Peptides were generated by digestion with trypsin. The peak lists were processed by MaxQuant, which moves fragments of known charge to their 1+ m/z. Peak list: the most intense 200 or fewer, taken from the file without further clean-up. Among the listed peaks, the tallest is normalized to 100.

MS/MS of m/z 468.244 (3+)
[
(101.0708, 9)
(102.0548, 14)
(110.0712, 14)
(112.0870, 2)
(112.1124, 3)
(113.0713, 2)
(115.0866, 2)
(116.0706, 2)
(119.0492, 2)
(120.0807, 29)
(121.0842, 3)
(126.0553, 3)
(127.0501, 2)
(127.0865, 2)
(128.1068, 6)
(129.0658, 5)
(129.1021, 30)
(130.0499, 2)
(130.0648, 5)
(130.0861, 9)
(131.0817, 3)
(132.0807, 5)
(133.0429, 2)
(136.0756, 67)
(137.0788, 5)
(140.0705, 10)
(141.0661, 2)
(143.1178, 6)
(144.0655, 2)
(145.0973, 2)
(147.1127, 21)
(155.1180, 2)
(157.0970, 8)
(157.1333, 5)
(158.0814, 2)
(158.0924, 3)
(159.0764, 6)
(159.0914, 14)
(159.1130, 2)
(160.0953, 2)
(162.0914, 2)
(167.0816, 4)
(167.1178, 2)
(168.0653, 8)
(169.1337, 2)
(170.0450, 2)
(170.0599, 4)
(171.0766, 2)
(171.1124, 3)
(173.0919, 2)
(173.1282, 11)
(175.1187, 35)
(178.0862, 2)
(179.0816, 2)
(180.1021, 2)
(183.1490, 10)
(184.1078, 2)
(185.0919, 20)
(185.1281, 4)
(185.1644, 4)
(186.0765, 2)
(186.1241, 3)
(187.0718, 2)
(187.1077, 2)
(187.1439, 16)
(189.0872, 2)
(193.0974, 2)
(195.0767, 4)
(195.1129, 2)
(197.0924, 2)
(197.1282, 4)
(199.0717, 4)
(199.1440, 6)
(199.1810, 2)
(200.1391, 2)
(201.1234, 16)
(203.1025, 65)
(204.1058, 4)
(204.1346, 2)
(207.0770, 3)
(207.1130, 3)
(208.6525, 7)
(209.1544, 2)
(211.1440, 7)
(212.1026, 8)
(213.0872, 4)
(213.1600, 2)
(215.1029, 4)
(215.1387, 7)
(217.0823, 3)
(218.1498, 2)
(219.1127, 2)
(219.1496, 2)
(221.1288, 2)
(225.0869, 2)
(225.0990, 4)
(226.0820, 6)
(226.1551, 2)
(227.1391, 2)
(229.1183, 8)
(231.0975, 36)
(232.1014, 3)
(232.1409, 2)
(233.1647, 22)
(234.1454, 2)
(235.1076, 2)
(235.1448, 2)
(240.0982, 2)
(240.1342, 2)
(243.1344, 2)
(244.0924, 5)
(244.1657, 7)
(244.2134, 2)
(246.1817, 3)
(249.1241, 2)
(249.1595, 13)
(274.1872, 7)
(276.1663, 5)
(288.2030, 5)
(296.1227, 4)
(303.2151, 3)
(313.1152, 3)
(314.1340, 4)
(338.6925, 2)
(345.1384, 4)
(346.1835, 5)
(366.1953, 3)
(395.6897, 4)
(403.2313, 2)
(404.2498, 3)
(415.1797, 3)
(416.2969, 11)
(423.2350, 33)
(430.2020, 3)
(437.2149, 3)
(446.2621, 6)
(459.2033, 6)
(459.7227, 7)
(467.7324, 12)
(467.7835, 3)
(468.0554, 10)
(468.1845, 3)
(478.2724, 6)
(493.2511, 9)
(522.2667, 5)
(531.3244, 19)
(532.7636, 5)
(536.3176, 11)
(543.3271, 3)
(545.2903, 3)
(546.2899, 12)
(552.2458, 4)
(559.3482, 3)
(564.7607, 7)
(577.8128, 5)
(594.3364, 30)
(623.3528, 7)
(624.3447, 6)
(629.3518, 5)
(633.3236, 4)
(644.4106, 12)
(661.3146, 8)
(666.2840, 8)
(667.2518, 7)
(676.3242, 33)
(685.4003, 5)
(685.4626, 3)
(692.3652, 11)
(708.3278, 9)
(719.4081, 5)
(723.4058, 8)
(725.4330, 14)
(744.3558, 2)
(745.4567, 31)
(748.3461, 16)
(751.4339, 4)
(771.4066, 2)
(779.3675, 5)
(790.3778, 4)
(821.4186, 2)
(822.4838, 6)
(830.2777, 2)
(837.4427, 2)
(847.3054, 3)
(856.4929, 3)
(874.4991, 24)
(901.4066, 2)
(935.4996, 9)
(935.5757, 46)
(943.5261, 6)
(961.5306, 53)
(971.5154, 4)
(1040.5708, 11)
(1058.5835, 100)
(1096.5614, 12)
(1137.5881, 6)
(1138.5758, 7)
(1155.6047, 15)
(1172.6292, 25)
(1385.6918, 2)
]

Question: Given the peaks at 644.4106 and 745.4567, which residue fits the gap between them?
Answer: The spacing of 101.0461 matches threonine (T), whose residue mass is 101.0477.

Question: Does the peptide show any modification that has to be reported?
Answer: None.

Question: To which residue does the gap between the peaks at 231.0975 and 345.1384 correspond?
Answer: Spacing 114.0409 -> asparagine (N), residue mass 114.0429.

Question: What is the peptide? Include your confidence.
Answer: TENPSETLDLKR
Confidence: very strong, 99%
Other possibilities: none found

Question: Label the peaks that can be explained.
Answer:
* 175.1187 = y(1)
* 303.2151 = y(2)
* 416.2969 = y(3)
* 208.6525 = y(3)^2
* 531.3244 = y(4)
* 644.4106 = y(5)
* 745.4567 = y(6)
* 874.4991 = y(7)
* 961.5306 = y(8)
* 1058.5835 = y(9)
* 1172.6292 = y(10)
* 231.0975 = b(2)
* 345.1384 = b(3)
* 158.0924 = y(1)-NH3
* 200.1391 = y(3)-NH3^2
* 856.4929 = y(7)-H2O
* 943.5261 = y(8)-H2O
* 1040.5708 = y(9)-H2O
* 1155.6047 = y(10)-NH3
* 577.8128 = y(10)-H2O^2
* 213.0872 = b(2)-H2O
* 203.1025 = a(2)
* 296.1227 = int PSE-H2O
* 314.1340 = int PSE
* 415.1797 = int PSET
* 102.0548 = immonium E
* 112.0870 = immonium R-NH3
* 204.1058 = a(2) M+1
* 209.1544 = y(3)^2 M+1
* 232.1014 = b(2) M+1

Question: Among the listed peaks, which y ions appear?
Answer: y1, y2, y3, y4, y5, y6, y7, y8, y9 and y10.